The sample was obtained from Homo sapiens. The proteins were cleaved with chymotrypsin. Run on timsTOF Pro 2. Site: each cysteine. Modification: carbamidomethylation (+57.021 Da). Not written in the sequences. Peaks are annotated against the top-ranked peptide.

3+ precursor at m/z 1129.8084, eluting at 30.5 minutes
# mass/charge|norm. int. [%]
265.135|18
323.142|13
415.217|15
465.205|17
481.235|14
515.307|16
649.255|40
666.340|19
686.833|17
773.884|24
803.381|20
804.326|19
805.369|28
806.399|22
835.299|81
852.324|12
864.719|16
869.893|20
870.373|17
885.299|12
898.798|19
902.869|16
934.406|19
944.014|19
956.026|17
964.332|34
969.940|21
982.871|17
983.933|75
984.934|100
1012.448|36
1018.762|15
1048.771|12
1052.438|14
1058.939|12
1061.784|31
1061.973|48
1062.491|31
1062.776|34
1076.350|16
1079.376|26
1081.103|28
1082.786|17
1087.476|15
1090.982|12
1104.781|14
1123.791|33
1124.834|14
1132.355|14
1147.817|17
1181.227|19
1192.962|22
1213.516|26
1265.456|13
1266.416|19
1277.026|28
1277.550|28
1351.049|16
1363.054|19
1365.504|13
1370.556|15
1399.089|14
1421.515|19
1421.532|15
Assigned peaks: y6 = 649.255; y8 +GE = 835.299; y9 +E = 964.332; y12 +DSV = 1265.456; y14 +GV = 1421.532; b12^2+ = 666.340; b14^2+ +DY = 805.369; b15^2+ +E = 869.893; b16^2+ +E = 934.406; b17^2+ +V = 983.933; b18^2+ +G = 1012.448; b19^2+ +V = 1061.973; b23^2+ = 1277.026; y26-H2O^2+ = 1399.089; precursor-H2O^3+ = 1123.791; b19^2+ 13C = 1062.491
Best hit: SEAREDMAALEKDYEEVGVDSVEGEGEEEGE
Conf.: 85%
Lower-ranked matches: none of these, 15%
PTMs: none; Share of listed intensity explained: 36%; Backbone bonds with an ion: 10 of 30; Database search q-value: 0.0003; Precursor neutral mass: 3386.403 Da; Residues the ladder does not order: S1-K12, D13-Y14, D20-V22, G24-E25, G26-E31